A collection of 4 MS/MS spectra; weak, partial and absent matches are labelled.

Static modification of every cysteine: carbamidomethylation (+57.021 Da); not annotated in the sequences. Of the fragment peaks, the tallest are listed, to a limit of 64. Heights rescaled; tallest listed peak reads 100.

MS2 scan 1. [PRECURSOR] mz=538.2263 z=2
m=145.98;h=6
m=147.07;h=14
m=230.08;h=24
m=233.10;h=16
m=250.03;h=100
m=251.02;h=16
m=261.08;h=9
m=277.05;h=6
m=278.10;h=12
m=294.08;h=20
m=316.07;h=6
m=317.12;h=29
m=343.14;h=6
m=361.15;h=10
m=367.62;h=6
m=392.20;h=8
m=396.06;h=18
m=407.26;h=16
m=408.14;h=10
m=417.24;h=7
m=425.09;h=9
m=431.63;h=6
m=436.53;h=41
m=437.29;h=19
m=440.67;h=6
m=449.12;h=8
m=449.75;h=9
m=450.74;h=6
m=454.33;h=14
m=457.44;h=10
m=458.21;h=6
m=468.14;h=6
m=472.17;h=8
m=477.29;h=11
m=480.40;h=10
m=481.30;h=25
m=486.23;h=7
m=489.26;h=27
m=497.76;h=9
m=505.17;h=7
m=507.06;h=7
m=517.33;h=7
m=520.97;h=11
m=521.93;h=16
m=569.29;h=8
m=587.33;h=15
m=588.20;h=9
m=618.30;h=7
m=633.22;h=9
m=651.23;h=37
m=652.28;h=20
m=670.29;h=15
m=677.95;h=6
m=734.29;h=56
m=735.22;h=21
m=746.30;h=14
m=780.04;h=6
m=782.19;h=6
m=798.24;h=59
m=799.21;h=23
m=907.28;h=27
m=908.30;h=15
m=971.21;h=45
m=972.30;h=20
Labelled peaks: 147.07 y1 +K | 294.08 y2 +M(ox) | 407.26 y3 +I | 651.23 y5 +ED | 798.24 y6 +M(ox) | 481.30 y7^2+ +Y | 278.10 b2 +NY | 425.09 b3 +M(ox) | 782.19 b6 +EDI | 277.05 y2-NH3 | 505.17 y4-NH3 | 633.22 y5-H2O | 261.08 b2-NH3 | 250.03 a2 | 652.28 y5 isotope | 799.21 y6 isotope
Interpretation: NYM(ox)EDIM(ox)K 99%
PTMs: oxidation on M3 and oxidation on M7
Precursor mass error: +1.7 ppm
Cleavages seen: 6 of 7
Source protein: Copper amine oxidase-like N-terminal domain-containing protein (HMPREF0389_01643, D6GU53)

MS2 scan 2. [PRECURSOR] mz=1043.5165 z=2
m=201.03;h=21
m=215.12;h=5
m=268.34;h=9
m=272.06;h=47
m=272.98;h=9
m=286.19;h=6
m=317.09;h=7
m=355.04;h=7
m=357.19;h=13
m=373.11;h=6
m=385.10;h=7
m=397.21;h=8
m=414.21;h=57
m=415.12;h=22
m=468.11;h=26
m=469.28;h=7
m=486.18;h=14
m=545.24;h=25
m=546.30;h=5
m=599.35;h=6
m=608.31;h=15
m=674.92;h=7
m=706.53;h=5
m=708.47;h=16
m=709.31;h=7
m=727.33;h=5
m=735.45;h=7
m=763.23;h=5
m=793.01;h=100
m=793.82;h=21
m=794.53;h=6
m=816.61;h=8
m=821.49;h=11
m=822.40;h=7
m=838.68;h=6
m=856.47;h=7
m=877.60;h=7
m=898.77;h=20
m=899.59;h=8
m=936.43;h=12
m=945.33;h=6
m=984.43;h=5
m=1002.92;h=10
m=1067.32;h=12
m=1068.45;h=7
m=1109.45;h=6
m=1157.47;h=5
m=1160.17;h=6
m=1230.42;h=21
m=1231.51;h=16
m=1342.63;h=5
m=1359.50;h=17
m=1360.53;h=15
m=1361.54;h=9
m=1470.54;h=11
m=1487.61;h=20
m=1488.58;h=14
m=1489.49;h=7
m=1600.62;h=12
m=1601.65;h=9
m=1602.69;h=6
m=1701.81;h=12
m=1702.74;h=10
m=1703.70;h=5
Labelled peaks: 317.09 y3 +AVK | 414.21 y4 +P | 545.24 y5 +M | 708.47 y6 +Y | 821.49 y7 +L | 936.43 y8 +D | 1067.32 y9 +M | 1230.42 y10 +Y | 1359.50 y11 +E | 1487.61 y12 +Q | 1600.62 y13 +L | 1701.81 y14 +T | 201.03 b2 +AE | 272.06 b3 +A | 385.10 b4 +I | 486.18 b5 +T | 599.35 b6 +L | 727.33 b7 +Q | 856.47 b8 +E | 397.21 y4-NH3 | 1342.63 y11-NH3 | 1470.54 y12-NH3 | 735.45 y12-H2O^2+ | 468.11 b5-H2O | 357.19 a4 | 415.12 y4 isotope | 469.28 b5-H2O isotope | 546.30 y5 isotope | 822.40 y7 isotope | 1068.45 y9 isotope | 1231.51 y10 isotope | 1488.58 y12 isotope | 1601.65 y13 isotope | 1702.74 y14 isotope
Interpretation: AEAITLQEYMDLYMPAVK 99%
PTMs: none
Precursor mass error: +1.1 ppm
Cleavages seen: 14 of 17
Source protein: Copper amine oxidase-like N-terminal domain-containing protein (HMPREF0389_01643, D6GU53)

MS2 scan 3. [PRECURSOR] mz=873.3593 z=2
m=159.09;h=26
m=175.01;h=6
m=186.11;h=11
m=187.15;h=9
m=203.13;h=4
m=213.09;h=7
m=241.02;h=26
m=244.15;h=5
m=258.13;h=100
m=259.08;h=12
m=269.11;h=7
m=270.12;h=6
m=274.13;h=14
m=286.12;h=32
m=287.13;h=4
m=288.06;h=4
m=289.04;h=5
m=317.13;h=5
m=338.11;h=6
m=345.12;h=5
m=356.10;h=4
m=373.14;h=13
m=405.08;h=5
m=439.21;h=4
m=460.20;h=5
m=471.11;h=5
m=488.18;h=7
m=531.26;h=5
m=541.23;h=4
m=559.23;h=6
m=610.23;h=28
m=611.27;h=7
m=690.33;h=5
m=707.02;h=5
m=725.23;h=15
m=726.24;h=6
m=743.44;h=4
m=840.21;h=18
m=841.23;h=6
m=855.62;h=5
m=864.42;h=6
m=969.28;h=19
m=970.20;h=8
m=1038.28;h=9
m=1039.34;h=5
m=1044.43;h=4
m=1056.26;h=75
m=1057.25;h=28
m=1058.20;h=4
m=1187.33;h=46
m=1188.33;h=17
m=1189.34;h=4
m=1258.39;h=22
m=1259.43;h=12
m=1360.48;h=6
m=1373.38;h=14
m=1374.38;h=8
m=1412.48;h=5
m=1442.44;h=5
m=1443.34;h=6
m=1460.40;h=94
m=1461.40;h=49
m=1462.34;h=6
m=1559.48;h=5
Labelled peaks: 175.01 y1 +R | 338.11 y2 +Y | 439.21 y3 +T | 610.23 y5 +GN | 725.23 y6 +D | 840.21 y7 +D | 969.28 y8 +E | 1056.26 y9 +S | 1187.33 y10 +M | 1258.39 y11 +A | 1373.38 y12 +D | 1460.40 y13 +S | 1559.48 y14 +V | 286.12 b2 +WV | 373.14 b3 +S | 488.18 b4 +D | 559.23 b5 +A | 690.33 b6 +M | 1038.28 y9-H2O | 1442.44 y13-H2O | 1443.34 y13-NH3 | 356.10 b3-NH3 | 471.11 b4-NH3 | 541.23 b5-H2O | 258.13 a2 | 345.12 a3 | 460.20 a4 | 531.26 a5 | 864.42 precursor-H2O^2+ | 611.27 y5 isotope | 726.24 y6 isotope | 841.23 y7 isotope | 970.20 y8 isotope | 1057.25 y9 isotope | 1188.33 y10 isotope | 1259.43 y11 isotope | 1374.38 y12 isotope | 1461.40 y13 isotope
Interpretation: WVSDAMSEDDGNTYR 99%
PTMs: none
Precursor mass error: +2.4 ppm
Cleavages seen: 13 of 14
Source protein: Copper amine oxidase-like N-terminal domain-containing protein (HMPREF0389_01643, D6GU53)

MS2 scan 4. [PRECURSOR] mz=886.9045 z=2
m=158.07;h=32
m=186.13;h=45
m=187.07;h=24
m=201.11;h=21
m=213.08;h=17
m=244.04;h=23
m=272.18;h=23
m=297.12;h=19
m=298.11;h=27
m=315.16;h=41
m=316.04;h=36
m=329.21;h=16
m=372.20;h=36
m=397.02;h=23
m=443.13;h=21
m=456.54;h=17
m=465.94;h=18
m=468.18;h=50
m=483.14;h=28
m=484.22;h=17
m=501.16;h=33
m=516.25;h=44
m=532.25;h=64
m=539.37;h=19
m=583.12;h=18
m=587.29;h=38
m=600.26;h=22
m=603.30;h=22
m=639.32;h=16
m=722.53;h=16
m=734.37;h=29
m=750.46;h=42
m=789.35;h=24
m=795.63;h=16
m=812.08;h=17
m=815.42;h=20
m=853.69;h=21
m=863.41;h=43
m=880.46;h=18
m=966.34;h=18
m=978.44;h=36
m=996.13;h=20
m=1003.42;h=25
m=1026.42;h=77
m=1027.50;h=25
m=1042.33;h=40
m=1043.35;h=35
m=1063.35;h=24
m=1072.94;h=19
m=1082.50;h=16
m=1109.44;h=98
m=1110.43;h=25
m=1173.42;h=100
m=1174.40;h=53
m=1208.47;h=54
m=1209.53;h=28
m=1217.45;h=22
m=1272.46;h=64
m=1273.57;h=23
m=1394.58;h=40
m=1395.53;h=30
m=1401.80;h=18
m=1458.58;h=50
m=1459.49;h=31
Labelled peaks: 516.25 y4 | 587.29 y5 +A | 734.37 y6 +F | 863.41 y7 +E | 1026.42 y8 +Y | 1173.42 y9 +M(ox) | 1272.46 y10 +V | 1401.80 y11 +E | 1458.58 y12 +G | 186.13 b2 +NA | 315.16 b3 +E | 372.20 b4 +G | 501.16 b5 +E | 600.26 b6 +V | 297.12 b3-H2O | 298.11 b3-NH3 | 483.14 b5-H2O | 583.12 b6-NH3 | 158.07 a2 | 1027.50 y8 isotope | 1174.40 y9 isotope | 1273.57 y10 isotope | 1459.49 y12 isotope
Interpretation: NAEGEVM(ox)YEFAPIMR 80% / NAEGEVMYEFAPIM(ox)R 20%
Source protein: Copper amine oxidase-like N-terminal domain-containing protein (HMPREF0389_01643, D6GU53)

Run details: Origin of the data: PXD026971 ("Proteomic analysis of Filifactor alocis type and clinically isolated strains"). The sample is from Filifactor alocis. Recorded for this sample: material: cells; medium: fastidious anaerobe agar; time: 3 days; extract: tryptic digest (PreOmics iST). Enzyme used for proteolysis: trypsin. Instrument and fragmentation method: Orbitrap Fusion, HCD. Fragment m/z values are accurate only to about 0.5.